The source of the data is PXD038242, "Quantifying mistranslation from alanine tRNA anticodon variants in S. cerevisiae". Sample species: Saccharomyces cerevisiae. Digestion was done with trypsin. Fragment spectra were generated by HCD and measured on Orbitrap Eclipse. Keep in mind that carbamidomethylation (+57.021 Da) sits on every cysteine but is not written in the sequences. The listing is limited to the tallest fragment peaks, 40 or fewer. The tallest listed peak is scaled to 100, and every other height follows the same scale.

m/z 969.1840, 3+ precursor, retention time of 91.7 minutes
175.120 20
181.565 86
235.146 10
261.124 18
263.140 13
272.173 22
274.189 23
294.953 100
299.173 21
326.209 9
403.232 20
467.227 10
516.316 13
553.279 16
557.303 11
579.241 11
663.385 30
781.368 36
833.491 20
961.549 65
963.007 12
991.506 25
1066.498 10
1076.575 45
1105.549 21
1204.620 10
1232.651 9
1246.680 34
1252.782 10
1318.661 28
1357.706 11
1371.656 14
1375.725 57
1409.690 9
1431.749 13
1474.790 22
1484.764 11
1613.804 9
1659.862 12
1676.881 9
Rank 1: YVYAHFPINVNIVEK[+42.0106]DGAK[+42.0106]FIEVR (strong)
Theoretical neutral mass: 2904.5174 Da; Mass error: +4.4 ppm; Matched intensity: 61%
What each peak is:
- y_8, 961.549
- y_11, 1375.725
- y_9, 1076.575
- b_6, 781.368
- y_10, 1246.680
- y_5, 663.385
- b_11, 1318.661
- b_8, 991.506
- y_2, 274.189
- y_12, 1474.790
- b_9, 1105.549
- int(GAK[+42.0106]), 299.173
- y_1, 175.120
- y_6, 833.491
- y_3, 403.232
- b_9^2, 553.279
- b_2, 263.140
- b_12, 1431.749
- y_4, 516.316
- b_14, 1659.862
- y_11-H2O, 1357.706
- a_2, 235.146
- b_10, 1204.620